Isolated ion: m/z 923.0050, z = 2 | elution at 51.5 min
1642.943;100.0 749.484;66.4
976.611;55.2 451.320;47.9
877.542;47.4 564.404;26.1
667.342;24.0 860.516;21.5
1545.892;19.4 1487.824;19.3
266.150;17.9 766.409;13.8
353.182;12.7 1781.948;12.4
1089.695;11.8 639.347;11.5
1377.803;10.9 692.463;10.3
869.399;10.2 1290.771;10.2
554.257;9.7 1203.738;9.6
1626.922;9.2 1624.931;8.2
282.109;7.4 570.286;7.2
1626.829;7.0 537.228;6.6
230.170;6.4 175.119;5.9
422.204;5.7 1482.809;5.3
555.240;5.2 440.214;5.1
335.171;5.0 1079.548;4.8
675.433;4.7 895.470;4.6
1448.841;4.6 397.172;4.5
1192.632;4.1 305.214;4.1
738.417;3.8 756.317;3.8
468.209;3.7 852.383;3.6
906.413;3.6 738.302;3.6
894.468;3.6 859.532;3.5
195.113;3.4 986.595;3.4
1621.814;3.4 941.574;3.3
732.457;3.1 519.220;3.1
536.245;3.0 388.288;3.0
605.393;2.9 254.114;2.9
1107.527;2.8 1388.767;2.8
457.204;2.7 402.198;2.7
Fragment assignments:
- 195.11: internal-PP
- 266.15: internal-PPA
- 282.11: b3-H2O
- 305.21: whole tag
- 353.18: internal-SPPA
- 397.17: b4
- 402.20: internal-SSNI
- 440.21: a5
- 451.32: y1
- 457.20: internal-PASSN
- 468.21: b5
- 537.23: b6-H2O
- 554.26: internal-PPASSN
- 555.24: b6
- 564.40: y2
- 570.29: internal-PASSNI
- 675.43: y3-NH3
- 692.46: y3
- 732.46: y4-NH3
- 738.30: b8-H2O
- 749.48: y4
- 756.32: b8
- 860.52: y5-NH3
- 869.40: b9
- 877.54: y5
- 976.61: y6
- 1089.70: y7
- 1203.74: y8
- 1290.77: y9
- 1377.80: y10
- 1448.84: y11
- 1545.89: y12
- 1624.93: y13-H2O
- 1642.94: y13
Top candidate: DSPPASSNIVQGQIK[TMTpro] (0.99)
PTMs: a TMTpro tag on K15
Molecular formula: C73[13C]7H134N20[15N]2O27
Calculated mass: 1843.9964 Da
Mass error: -0.5 ppm
Share of listed intensity explained: 75%
Cleavages seen: 13 of 14
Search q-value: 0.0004
Source protein: WD repeat-containing protein 7 (Wdr7, Q9ERH3)
Observed mass: 1843.995 Da
Order not shown by the fragments: D1-S2

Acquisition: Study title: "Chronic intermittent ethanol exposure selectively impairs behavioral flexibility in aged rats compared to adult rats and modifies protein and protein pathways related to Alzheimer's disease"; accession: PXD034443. The sample under study is from Rattus norvegicus. The sample: material: hippocampus; time: young adult (8 weeks old at start); tmt mix: ethanol gavage and water gavage rats; fraction: 16. The enzyme used for digestion was trypsin. Spectra were acquired on Q Exactive HF.